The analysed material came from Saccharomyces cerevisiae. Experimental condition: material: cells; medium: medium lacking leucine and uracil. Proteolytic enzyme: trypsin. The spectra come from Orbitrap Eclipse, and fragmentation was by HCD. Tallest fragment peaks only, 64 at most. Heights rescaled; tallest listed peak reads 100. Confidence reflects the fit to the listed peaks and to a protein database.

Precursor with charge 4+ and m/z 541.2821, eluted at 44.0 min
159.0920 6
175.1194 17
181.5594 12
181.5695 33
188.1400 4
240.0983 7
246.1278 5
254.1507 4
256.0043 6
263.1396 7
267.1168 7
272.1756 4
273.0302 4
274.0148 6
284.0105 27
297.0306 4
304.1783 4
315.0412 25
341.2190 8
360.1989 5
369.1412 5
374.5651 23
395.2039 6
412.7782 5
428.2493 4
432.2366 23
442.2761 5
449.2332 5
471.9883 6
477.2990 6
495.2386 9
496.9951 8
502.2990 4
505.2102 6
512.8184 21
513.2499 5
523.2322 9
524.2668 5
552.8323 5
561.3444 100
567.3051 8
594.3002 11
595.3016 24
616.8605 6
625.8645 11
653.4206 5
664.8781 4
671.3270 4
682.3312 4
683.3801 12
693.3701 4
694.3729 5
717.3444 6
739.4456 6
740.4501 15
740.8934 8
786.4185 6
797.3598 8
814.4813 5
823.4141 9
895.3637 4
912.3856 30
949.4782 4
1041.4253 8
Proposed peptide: RFQYSDDEPAEK[+42.0106]IRPLR
Probability correct: 0.99
Modifications: acetylation on K12; Formula: C95H148N28O30; Monoisotopic mass: 2161.0916 Da; Precursor mass error: +3.5 ppm; Backbone bonds with an ion: 11 of 16; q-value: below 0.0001; Protein: Nucleoporin POM152 (POM152, P39685); Location: 41-57; Precursor neutral mass: 2161.099 Da; Order not fixed by the main ion series: R1-F2, K12-L16
Labelled peaks: 175.1194 y1, 304.1783 b2, 374.5651 y9 3+, 412.7782 y6 2+, 432.2366 b3, 477.2990 y7 2+, 512.8184 y8 2+, 552.8323 y9-NH3 2+, 561.3444 y9 2+, 567.3051 a4, 595.3016 b4, 616.8605 y10-H2O 2+, 625.8645 y10 2+, 682.3312 b5, 683.3801 y11 2+, 740.8934 y12 2+, 797.3598 b6, 895.3637 b7-NH3, 912.3856 b7, 1041.4253 b8